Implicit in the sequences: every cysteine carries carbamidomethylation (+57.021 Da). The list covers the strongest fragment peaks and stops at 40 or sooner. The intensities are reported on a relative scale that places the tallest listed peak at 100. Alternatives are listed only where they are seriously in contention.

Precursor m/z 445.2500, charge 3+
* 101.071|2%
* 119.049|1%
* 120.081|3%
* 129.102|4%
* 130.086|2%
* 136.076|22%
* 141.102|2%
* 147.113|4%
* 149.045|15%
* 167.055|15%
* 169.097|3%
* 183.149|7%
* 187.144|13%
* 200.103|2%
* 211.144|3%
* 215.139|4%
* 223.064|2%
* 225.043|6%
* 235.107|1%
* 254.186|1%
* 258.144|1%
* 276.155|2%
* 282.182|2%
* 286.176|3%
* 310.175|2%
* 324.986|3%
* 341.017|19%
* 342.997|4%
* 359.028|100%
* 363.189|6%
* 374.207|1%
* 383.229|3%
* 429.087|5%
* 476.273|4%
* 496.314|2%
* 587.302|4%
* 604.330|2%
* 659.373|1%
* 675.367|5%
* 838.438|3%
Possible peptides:
* TIAPIYAQLSEK | secure
Modifications: none
Error: -0.6 ppm
Bond coverage: 10 of 11
Organism: Verticillium dahliae
Measured neutral mass: 1332.728 Da
Fragment annotation:
* 101.071|2% imm(Q)
* 119.049|1% none
* 120.081|3% none
* 129.102|4% y1-H2O
* 130.086|2% y1-NH3
* 136.076|22% imm(Y)
* 141.102|2% none
* 147.113|4% y1
* 149.045|15% none
* 167.055|15% none
* 169.097|3% none
* 183.149|7% none
* 187.144|13% a2
* 200.103|2% none
* 211.144|3% none
* 215.139|4% b2
* 223.064|2% none
* 225.043|6% none
* 235.107|1% none
* 254.186|1% none
* 258.144|1% y2-H2O
* 276.155|2% y2
* 282.182|2% int(IAP)
* 286.176|3% b3
* 310.175|2% none
* 324.986|3% none
* 341.017|19% none
* 342.997|4% none
* 359.028|100% none
* 363.189|6% y3
* 374.207|1% int(PIY)
* 383.229|3% b4
* 429.087|5% none
* 476.273|4% y4
* 496.314|2% b5
* 587.302|4% y5-NH3
* 604.330|2% y5
* 659.373|1% b6
* 675.367|5% y6
* 838.438|3% y7

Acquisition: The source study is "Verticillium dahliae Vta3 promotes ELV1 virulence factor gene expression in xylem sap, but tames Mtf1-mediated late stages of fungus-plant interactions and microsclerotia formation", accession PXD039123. organism=Verticillium dahliae JR2. Sample details: strain: JR2; material: mycelium; medium: potato dextrose medium; time: 5 days growth; extract: GFP-Trap pull-down eluate. Digestion of the proteins employed trypsin. The instrument used was Q Exactive HF. These are deconvoluted peaks, so an ion of higher charge, the precursor included, can appear at its 1+ m/z.